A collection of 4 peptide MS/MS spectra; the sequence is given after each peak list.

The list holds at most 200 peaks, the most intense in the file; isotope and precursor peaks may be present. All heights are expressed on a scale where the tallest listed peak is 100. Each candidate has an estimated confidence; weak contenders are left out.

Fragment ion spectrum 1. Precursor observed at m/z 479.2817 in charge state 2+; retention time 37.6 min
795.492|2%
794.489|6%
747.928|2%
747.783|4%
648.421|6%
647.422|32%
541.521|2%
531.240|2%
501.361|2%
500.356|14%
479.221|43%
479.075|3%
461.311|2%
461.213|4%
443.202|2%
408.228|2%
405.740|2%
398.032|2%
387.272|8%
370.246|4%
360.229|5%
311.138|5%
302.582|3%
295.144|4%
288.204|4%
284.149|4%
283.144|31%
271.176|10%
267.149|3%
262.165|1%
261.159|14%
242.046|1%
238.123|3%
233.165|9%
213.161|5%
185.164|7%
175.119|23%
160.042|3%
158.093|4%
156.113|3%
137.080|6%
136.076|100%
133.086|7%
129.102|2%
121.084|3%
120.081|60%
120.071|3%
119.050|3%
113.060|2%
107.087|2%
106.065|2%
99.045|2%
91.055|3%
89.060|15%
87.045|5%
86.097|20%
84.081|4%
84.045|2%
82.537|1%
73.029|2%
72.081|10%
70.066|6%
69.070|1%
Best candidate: YFFLVLR
Assignment confidence: 99%
Identified fragments:
mz,ion
136.076,immonium Y
120.081,immonium F
647.422,y5+
283.144,a2+
175.119,y1+
86.097,immonium L/I
261.159,int. FL
500.356,y4+
72.081,immonium V
271.176,y2-NH3+
233.165,int. FL-CO
387.272,y3+
185.164,int. LV-CO
137.080,immonium Y iso1
794.489,y6+
648.421,y5+ iso1
311.138,b2+
360.229,int. FLV
213.161,int. LV
295.144,int. FF
288.204,y2+
158.093,y1-NH3+
284.149,a2+ iso1
370.246,y3-NH3+
267.149,int. FF-CO
121.084,immonium F iso1
795.492,y6+ iso1
501.361,y4+ iso1
408.228,int. FFL
262.165,int. FL iso1

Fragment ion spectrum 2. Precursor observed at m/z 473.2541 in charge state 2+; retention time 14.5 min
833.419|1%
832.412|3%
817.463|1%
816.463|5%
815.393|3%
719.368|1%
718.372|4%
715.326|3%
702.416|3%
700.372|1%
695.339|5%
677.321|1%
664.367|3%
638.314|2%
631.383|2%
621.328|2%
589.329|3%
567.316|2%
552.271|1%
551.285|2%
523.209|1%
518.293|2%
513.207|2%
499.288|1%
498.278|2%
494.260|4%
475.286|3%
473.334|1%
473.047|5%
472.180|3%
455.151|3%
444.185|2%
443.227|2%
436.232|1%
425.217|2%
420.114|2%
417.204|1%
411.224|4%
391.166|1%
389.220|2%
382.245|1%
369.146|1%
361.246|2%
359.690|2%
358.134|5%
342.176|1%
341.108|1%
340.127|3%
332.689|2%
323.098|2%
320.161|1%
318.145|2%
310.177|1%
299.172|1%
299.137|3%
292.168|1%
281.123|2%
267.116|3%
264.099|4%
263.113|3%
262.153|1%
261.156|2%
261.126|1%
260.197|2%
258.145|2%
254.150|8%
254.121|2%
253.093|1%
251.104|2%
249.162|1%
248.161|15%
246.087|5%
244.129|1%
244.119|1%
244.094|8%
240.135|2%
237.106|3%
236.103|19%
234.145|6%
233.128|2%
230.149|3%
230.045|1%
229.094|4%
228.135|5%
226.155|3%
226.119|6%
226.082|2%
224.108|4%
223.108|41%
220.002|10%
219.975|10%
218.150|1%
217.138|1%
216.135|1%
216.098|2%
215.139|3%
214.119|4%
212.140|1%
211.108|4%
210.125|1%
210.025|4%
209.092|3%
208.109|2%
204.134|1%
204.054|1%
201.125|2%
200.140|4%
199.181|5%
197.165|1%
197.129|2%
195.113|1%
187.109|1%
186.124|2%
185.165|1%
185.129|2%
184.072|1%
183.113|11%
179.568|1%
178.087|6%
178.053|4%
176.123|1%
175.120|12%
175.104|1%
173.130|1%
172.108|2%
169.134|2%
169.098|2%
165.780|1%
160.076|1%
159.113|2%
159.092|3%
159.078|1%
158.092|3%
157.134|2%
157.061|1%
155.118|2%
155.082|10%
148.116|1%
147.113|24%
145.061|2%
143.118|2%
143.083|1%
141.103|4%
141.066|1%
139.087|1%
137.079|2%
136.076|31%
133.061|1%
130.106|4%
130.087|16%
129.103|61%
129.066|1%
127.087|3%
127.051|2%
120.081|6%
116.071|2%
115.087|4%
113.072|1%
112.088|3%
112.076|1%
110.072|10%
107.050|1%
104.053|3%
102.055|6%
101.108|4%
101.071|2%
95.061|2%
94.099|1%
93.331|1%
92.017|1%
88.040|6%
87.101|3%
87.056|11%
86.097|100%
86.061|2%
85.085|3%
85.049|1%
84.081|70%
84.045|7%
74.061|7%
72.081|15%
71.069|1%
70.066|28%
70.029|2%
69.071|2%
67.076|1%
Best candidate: LNENNITK
Assignment confidence: 99%
Identified fragments:
mz,ion
86.097,immonium L/I
84.081,immonium K-NH3
129.103,y1-H2O+
147.113,y1+
130.087,y1-NH3+
248.161,y2+
87.056,immonium N
84.045,immonium E-H2O
74.061,immonium T
102.055,immonium E
358.134,int. NEN
228.135,b2+
211.108,b2-NH3+
718.372,y6+
200.140,a2+
130.106,y1-H2O+ iso1
101.108,immonium K
589.329,y5+
87.101,immonium L/I iso1
230.149,y2-H2O+
472.180,int. NENN
340.127,int. NEN-H2O
85.085,immonium K-NH3 iso1
832.412,y7+
475.286,y4+
815.393,y7-NH3+
361.246,y3+
443.227,int. NNIT
359.690,y6++
148.116,y1+ iso1
210.125,b2-H2O+
249.162,y2+ iso1
833.419,y7+ iso1
700.372,y6-H2O+
342.176,int. NNI
85.049,immonium E-H2O iso1

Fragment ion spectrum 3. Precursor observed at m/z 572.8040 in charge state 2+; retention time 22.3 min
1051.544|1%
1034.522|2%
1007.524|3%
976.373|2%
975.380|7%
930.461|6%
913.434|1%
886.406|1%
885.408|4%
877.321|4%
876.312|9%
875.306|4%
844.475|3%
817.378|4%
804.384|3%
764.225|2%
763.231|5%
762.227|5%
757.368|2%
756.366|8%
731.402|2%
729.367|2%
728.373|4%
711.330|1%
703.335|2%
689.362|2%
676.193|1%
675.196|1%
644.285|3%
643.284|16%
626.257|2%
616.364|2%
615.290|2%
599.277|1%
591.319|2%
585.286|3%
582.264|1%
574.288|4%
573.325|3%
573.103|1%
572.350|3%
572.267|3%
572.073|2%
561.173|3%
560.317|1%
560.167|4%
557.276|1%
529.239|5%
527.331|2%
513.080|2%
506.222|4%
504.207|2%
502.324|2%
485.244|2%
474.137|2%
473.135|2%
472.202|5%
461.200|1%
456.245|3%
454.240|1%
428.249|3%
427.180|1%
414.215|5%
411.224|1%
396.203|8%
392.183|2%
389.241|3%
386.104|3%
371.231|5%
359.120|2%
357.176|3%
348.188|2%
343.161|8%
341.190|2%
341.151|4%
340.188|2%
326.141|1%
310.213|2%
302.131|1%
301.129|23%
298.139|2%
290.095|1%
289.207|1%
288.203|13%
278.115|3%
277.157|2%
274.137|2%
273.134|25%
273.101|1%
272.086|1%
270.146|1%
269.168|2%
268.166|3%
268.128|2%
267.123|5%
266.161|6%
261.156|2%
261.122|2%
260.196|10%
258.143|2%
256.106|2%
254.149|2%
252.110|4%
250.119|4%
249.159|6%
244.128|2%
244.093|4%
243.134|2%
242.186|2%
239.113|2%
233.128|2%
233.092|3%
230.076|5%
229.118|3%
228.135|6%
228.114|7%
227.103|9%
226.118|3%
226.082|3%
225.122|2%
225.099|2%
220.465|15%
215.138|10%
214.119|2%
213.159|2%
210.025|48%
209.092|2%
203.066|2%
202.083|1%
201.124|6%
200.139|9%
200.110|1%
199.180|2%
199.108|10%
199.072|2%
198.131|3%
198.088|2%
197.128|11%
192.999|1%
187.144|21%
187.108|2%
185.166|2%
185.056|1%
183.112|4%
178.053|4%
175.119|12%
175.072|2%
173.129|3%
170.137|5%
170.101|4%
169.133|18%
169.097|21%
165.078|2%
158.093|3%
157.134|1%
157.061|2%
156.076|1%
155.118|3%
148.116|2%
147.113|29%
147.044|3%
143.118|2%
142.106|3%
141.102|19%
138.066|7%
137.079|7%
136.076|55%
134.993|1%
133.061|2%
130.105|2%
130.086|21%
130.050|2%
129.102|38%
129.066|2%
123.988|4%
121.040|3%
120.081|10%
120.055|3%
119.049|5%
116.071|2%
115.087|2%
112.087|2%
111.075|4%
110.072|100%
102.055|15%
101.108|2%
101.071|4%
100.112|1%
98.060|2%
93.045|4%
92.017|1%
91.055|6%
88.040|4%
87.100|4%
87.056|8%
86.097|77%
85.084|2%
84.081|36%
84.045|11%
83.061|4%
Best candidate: HYIDNIEIK
Assignment confidence: 99%
Identified fragments:
mz,ion
110.072,immonium H
86.097,immonium L/I
136.076,immonium Y
129.102,y1-H2O+
84.081,immonium K-NH3
147.113,y1+
273.134,a2+
301.129,b2+
130.086,y1-NH3+
643.284,b5+
102.055,immonium E
84.045,immonium E-H2O
260.196,y2+
215.138,int. IE-CO
200.139,int. NI-CO
87.056,immonium N
756.366,b6+
343.161,int. IDN
396.203,b3-H2O+
137.079,immonium Y iso1
228.135,int. NI
201.124,int. ID-CO
472.202,int. DNIE
230.076,int. DN
414.215,b3+
371.231,y3-H2O+
529.239,b4+
87.100,immonium L/I iso1
88.040,immonium D
728.373,a6+
111.075,immonium H iso1
885.408,b7+
506.222,int. YIDN
644.285,b5+ iso1
357.176,int. NIE
229.118,int. ID
844.475,y7+
389.241,y3+
456.245,int. IDNI
130.105,y1-H2O+ iso1
757.368,b6+ iso1
626.257,b5-NH3+
101.108,immonium K
502.324,y4+
243.134,int. IE
225.122,int. IE-H2O
392.183,int. YID
616.364,y5+
85.084,immonium K-NH3 iso1
615.290,a5+
242.186,y2-H2O+
148.116,y1+ iso1
274.137,a2+ iso1
886.406,b7+ iso1
302.131,b2+ iso1
202.083,int. DN-CO

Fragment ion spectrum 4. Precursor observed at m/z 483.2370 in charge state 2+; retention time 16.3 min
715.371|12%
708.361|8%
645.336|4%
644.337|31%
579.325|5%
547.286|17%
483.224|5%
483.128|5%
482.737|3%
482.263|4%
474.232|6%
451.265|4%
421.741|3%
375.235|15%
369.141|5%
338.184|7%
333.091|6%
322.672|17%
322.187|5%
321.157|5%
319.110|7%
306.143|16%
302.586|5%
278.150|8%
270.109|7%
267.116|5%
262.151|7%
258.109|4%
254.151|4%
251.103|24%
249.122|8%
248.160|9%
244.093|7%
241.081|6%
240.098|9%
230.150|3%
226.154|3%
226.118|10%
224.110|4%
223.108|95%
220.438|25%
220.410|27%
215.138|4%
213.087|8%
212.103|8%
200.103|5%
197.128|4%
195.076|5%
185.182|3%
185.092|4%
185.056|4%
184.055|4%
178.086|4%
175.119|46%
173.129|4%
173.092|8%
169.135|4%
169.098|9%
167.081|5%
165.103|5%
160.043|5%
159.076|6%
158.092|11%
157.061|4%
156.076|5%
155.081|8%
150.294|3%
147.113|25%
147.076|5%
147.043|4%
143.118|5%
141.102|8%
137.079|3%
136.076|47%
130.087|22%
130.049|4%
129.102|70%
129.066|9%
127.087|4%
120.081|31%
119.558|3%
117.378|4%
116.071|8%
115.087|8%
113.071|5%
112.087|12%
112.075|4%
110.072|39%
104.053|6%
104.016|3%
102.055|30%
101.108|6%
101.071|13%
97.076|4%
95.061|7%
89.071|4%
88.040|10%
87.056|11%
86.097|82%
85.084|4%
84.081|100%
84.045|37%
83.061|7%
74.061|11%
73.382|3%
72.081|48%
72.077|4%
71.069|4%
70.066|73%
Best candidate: QEEQLYR
Assignment confidence: 98%
Identified fragments:
mz,ion
86.097,immonium L/I
136.076,immonium Y
175.119,y1+
84.045,immonium E-H2O
102.055,immonium E
101.071,a1+
112.087,immonium R-NH3
158.092,y1-NH3+
240.098,b2-H2O+
708.361,y5+
338.184,y2+
474.232,parent-H2O++
241.081,b2-NH3+
321.157,y2-NH3+
579.325,y4+
369.141,b3-H2O+
258.109,b2+
451.265,y3+
137.079,immonium Y iso1

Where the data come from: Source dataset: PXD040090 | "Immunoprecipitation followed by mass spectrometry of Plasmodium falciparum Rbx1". Organism of origin: Plasmodium falciparum 3D7. Interaction partners of the Plasmodium falciparum RING-box protein Rbx1 were identified by Myc-Trap immunoprecipitation from parasites episomally expressing myc-tagged PfRbx1. Wild type D10 parasites processed the same way served as the control, with three experiments each. The sample: genotype: episomal PfRbx1-myc expression; treatment: Myc-Trap immunoprecipitation; extract: anti-Myc immunoprecipitate eluate. Proteolytic enzyme: trypsin. Fragment spectra were generated by HCD and measured on Q Exactive HF.